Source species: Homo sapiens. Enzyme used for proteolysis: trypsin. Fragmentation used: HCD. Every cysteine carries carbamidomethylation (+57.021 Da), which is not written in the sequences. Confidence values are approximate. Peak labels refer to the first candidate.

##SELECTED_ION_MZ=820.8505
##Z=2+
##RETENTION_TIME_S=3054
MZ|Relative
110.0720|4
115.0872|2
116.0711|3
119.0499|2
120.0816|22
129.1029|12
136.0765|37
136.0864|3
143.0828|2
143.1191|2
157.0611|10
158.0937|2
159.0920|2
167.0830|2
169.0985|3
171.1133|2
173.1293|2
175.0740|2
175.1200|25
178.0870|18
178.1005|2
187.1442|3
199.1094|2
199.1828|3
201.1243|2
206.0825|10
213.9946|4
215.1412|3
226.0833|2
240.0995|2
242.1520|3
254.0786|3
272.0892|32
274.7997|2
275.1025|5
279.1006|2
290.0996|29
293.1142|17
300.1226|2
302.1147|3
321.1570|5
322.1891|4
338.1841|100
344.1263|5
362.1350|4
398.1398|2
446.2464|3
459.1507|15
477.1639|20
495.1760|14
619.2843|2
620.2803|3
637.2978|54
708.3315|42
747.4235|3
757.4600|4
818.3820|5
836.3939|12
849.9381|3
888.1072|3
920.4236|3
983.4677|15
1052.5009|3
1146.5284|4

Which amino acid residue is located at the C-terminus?
R (arginine).

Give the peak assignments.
[(120.0816, "imm(F)"), (136.0765, "imm(Y)"), (157.0611, "internal SS-H2O"), (158.0937, "y1-NH3+"), (169.0985, "internal AP"), (175.0740, "internal SS"), (175.1200, "y1+"), (178.0870, "a1+"), (206.0825, "b1+"), (272.0892, "internal SSD-H2O"), (275.1025, "b2-H2O+"), (279.1006, "internal DY"), (290.0996, "internal SSD"), (293.1142, "b2+"), (300.1226, "internal PSD"), (321.1570, "y2-NH3+"), (338.1841, "y2+"), (362.1350, "b3-H2O+"), (477.1639, "b4-H2O+"), (495.1760, "b4+"), (619.2843, "y5-H2O+"), (637.2978, "y5+"), (708.3315, "y6+"), (818.3820, "y7-H2O+"), (836.3939, "y7+"), (983.4677, "y8+"), (1146.5284, "y9+")]

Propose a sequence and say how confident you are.
[+42.0106]-YSSDYFQAPSDYR
Estimated confidence: 99%

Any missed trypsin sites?
Missed sites: 0.